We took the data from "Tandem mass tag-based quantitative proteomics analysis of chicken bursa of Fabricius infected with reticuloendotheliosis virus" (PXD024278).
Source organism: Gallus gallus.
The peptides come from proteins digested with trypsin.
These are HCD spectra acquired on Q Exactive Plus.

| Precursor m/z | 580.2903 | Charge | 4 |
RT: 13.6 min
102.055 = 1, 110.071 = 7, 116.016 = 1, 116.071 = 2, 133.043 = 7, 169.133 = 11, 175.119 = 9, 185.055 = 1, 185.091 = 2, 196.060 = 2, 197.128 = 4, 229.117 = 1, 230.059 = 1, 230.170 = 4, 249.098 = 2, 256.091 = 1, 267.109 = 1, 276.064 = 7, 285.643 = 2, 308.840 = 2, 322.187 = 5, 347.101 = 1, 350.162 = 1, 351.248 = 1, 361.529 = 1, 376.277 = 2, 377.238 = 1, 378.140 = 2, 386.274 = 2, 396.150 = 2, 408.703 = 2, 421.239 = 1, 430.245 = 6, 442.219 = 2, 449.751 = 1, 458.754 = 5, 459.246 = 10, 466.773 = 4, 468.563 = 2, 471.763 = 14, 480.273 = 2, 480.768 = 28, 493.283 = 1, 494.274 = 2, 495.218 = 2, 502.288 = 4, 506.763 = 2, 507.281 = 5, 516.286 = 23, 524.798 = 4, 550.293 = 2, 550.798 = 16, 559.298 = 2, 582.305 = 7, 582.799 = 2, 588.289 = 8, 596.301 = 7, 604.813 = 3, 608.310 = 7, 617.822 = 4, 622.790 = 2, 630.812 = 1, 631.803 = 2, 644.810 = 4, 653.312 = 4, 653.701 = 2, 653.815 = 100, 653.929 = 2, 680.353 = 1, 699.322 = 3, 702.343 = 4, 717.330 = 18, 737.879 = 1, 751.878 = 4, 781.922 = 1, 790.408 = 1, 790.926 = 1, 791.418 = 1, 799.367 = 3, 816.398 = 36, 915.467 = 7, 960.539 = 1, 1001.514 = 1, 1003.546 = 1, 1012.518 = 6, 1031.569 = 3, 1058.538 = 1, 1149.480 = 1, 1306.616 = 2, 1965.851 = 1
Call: [+229.1629]-RPSSTTTAC[+57.0215]DPVVEEHFR - near certain, 99%
PTMs: a TMT 6/10/11-plex tag on the N-terminus and carbamidomethylation on C9; Calculated monoisotopic mass: 2317.1324 Da; Precursor mass error: -0.1 ppm; Explained intensity: 77%; Bonds covered: 13 of 17; Precursor neutral mass: 2317.132 Da; Residues whose order the peaks leave open: P2-T6
Ion assignments: 102.06 = E immonium; 110.07 = H immonium; 133.04 = C(cam) immonium; 169.13 = PV-CO internal; 175.12 = y1; 185.09 = PS internal; 197.13 = PV internal; 229.12 = VE internal; 230.17 = whole tag; 249.10 = EH-H2O internal; 267.11 = EH internal; 276.06 = C[+57.0215]D internal; 285.64 = y4-H2O++; 322.19 = y2; 347.10 = AC[+57.0215]D internal; 350.16 = y5-H2O++; 378.14 = EEH-H2O internal; 386.27 = b1; 396.15 = EEH internal; 408.70 = y6++; 421.24 = b6-H2O++; 430.25 = b6++; 442.22 = y3-NH3; 459.25 = y3; 471.76 = b7-H2O++; 480.77 = b7++; 495.22 = VEEH internal; 506.76 = y8++; 507.28 = b8-H2O++; 516.29 = b8++; 588.29 = y4; 596.30 = b9++; 644.81 = b10-H2O++; 653.82 = b10++; 699.32 = y5-H2O; 702.34 = b11++; 717.33 = y5; 751.88 = b12++; 799.37 = y6-NH3; 816.40 = y6; 915.47 = y7; 960.54 = b7; 1012.52 = y8; 1031.57 = b8; 1306.62 = b10